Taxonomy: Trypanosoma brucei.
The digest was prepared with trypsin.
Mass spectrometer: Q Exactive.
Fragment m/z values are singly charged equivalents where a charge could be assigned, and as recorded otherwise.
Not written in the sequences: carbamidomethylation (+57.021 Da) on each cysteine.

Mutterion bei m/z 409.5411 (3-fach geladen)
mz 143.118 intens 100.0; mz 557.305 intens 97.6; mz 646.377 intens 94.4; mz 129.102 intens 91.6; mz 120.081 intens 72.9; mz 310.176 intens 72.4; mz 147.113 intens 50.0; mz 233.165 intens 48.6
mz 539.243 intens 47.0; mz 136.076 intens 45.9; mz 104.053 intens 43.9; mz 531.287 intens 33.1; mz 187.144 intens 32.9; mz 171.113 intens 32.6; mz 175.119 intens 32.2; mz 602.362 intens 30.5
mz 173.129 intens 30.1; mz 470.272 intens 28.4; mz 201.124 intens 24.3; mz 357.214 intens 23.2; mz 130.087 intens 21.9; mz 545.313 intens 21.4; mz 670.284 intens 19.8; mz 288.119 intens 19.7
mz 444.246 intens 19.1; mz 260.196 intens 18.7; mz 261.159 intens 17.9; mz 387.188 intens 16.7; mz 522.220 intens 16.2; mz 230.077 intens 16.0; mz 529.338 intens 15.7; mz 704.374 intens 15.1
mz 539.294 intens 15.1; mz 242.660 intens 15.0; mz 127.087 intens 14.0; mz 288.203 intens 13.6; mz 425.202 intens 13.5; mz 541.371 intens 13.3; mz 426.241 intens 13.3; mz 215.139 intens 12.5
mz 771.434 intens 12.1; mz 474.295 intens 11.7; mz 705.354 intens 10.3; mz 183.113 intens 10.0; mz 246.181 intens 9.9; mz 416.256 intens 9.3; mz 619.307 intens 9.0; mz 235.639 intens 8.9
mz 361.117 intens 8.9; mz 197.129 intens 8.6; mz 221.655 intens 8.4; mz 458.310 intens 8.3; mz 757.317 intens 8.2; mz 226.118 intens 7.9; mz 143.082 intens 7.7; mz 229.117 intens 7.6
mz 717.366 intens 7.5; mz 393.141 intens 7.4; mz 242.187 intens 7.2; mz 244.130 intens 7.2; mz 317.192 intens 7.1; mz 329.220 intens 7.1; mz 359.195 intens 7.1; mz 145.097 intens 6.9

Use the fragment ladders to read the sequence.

The neutral mass is 1225.601 Da for the 3+ precursor at m/z 409.5411.

In the y series, reading runs from the C-terminus and begins at water plus a proton (19.018):
y1 147.113: +128.095 = K
y2 310.176: +163.063 = Y
y3 425.202: +115.026 = D
y4 539.243: +114.041 = N
y5 670.284: +131.041 = M
y6 757.317: +87.033 = S
End of the y ladder to MH+: 469.29 = residues left unassigned

Beginning at a proton (1.007), read the b ions from the N-terminus:
b2 242.187: +241.180 = a gap (could be K + L/I, in either order)
b3 357.214: +115.027 = D

Joining the ladders at b 357.214 and y 757.317: 113.09 = L/I

So far the sequence reads [gap 241.180]DLSMNDYK, with masses in place of the unread parts. L is written for L/I.

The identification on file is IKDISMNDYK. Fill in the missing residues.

241.180: IK, 241.179 by calculation
Calculated mass 1225.601 Da; observed 1225.601 Da.

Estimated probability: 99%
Ion assignments: y1 +K at 147.11, y2 +Y at 310.18, y3 +D at 425.20, y4 +N at 539.24, y5 +M at 670.28, y6 +S at 757.32, b2 +IK at 242.19, b3 +D at 357.21, y1-H2O at 129.10, y1-NH3 at 130.09, y4-NH3 at 522.22, a3 at 329.22, internal MND at 361.12, internal NDY at 393.14, internal KDIS at 444.25, immonium M at 104.05, immonium Y at 136.08